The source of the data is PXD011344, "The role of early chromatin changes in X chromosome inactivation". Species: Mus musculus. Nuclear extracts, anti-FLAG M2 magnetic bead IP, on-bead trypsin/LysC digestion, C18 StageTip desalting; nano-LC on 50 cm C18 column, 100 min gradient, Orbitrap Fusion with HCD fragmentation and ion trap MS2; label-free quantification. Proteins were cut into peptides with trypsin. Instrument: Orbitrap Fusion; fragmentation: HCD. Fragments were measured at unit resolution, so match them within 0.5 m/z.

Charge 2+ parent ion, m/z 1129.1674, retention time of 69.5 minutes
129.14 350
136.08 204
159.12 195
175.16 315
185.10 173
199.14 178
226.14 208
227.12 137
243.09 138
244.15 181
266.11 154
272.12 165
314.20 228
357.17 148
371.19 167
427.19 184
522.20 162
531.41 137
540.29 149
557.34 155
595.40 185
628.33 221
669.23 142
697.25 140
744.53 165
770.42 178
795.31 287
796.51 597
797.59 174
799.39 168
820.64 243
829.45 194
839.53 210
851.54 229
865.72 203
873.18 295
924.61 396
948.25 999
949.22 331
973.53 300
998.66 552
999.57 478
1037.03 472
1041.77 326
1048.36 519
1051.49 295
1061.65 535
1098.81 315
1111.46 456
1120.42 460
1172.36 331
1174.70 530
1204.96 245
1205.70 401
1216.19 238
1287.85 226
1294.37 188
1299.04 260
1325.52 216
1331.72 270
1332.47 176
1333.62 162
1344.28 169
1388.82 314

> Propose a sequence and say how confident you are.
* IAELLETVTLIHKPVSLQPR | confident

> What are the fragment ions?
796.51 (y(7)) | 1061.65 (y(9)) | 1174.70 (y(10)) | 1037.03 (y(18)(2+)) | 1120.42 (p-H2O(2+)) | 924.61 (y(8)) | 175.16 (y(1)) | 1388.82 (y(12)) | 873.18 (b(16)(2+)) | 851.54 (b(8)-H2O) | 314.20 (b(3)) | 1287.85 (y(11)) | 427.19 (b(4)) | 770.42 (b(7)) | 797.59 (y(7) 13C) | 185.10 (b(2)) | 272.12 (y(2)) | 744.53 (y(13)(2+)) | 540.29 (b(5))